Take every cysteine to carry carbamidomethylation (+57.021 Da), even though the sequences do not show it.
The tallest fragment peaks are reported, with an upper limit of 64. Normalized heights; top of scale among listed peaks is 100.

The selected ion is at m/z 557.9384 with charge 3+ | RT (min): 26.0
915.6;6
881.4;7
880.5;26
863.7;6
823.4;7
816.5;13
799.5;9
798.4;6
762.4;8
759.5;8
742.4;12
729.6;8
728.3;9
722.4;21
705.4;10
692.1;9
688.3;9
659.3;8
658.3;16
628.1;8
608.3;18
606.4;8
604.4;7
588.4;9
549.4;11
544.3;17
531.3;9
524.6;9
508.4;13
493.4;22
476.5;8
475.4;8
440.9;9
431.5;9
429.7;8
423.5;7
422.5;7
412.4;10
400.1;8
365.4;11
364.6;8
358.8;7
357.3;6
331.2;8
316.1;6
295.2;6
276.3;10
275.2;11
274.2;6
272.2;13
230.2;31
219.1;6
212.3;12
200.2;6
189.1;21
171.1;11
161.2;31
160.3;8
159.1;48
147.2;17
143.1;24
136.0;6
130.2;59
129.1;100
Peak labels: 129.1: y1-H2O, 147.2: y1, 159.1: W immonium, 161.2: a2, 171.1: b2-H2O, 189.1: b2, 272.2: b3-H2O, 275.2: y2, 412.4: y7²⁺, 440.9: y8²⁺, 475.4: y4-H2O, 493.4: y4, 588.4: b6-H2O, 606.4: b6, 608.3: y5, 628.1: y11²⁺, 692.1: y12²⁺, 722.4: y6, 742.4: y13²⁺, 823.4: y7, 880.5: y8, 881.4: y8 iso1
Sequences that fit:
1. STTKTSWGTNDAM[Oxidation]KK: 99%
Modifications: oxidation on M13
Calculated monoisotopic mass: 1670.7934 Da
Precursor mass error: -0.0 ppm
Backbone bonds with an ion: 11 of 14
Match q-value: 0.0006
Observed mass: 1670.793 Da
Order not fixed by the main ion series: S1-T2, T5-S6, A12-M13

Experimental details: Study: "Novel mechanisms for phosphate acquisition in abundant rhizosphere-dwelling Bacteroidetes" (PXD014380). The sample was taken from Flavobacterium sp. 316. Digestion protease: trypsin. MS instrument: Orbitrap Fusion ETD. MS2 resolution: low (0.5 m/z tolerance).